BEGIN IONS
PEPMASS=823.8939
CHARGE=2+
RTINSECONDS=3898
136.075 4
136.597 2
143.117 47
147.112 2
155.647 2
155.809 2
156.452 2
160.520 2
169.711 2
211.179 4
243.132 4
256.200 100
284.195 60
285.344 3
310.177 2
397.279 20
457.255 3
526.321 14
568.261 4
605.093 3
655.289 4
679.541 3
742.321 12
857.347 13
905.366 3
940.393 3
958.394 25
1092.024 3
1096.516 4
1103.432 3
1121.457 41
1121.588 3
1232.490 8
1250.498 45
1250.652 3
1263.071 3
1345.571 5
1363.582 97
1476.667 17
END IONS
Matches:
1. [+57.0215]-LLLEYTDSSYEEK - 0.75
Peaks accounted for:
* 136.075 = imm Y
* 143.117 = a1
* 147.112 = y1
* 243.132 = internal-LE
* 256.200 = a2
* 284.195 = b2
* 397.279 = b3
* 526.321 = b4
* 568.261 = y4
* 655.289 = y5
* 742.321 = y6
* 857.347 = y7
* 940.393 = y8-18
* 958.394 = y8
* 1121.457 = y9
* 1232.490 = y10-18
* 1250.498 = y10
* 1345.571 = y11-18
* 1363.582 = y11
* 1476.667 = y12

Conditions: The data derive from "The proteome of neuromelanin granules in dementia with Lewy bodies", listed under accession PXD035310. The sample analysed here came from Homo sapiens. The protein sample was treated with trypsin for digestion. These are HCD spectra acquired on Orbitrap Fusion Lumos.